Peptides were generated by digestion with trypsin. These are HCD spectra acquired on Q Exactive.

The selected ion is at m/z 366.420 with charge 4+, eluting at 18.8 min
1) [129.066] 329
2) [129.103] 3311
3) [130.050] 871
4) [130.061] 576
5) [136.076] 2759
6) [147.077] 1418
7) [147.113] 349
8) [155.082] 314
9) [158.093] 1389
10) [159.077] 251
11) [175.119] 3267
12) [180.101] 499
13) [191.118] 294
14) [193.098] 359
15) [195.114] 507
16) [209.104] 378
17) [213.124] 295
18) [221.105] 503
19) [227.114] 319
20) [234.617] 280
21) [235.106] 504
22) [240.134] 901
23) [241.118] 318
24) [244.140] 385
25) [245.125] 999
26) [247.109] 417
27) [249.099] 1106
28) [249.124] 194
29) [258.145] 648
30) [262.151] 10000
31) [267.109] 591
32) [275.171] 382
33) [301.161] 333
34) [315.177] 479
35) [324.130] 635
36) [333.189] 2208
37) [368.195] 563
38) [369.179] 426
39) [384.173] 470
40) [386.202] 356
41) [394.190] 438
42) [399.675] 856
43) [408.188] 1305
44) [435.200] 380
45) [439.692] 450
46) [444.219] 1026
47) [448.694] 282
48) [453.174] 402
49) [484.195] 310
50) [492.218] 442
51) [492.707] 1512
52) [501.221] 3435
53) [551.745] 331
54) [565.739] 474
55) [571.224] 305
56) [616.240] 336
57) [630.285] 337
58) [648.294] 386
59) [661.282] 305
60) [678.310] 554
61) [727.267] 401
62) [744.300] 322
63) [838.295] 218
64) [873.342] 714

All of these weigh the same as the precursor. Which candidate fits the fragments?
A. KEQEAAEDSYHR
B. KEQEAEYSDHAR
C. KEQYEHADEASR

KEQYEHADEASR, listed as C. Totals of matched b and y ions: 3 for A, 4 for B and 10 for C.

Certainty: high, 99%
Explained peaks: 136.076 (immonium Y); 158.093 (y1-NH3); 159.077 (internal AS); 175.119 (y1); 209.104 (internal HA); 240.134 (b2-H2O); 241.118 (b2-NH3); 244.140 (y2-H2O); 245.125 (y2-NH3); 249.099 (internal EH-H2O); 258.145 (b2); 262.151 (y2); 267.109 (internal EH); 315.177 (y3-H2O); 324.130 (internal HAD); 333.189 (y3); 368.195 (b3-H2O); 369.179 (b3-NH3); 384.173 (y7-H2O++); 386.202 (b3); 399.675 (b6-NH3++); 408.188 (b6++); 444.219 (y4-H2O); 448.694 (y8-H2O++); 453.174 (internal EHAD); 492.218 (b8-H2O++); 492.707 (b8-NH3++); 501.221 (b8++); 565.739 (b9++); 630.285 (y6-H2O); 648.294 (y6); 661.282 (b5-NH3); 678.310 (b5)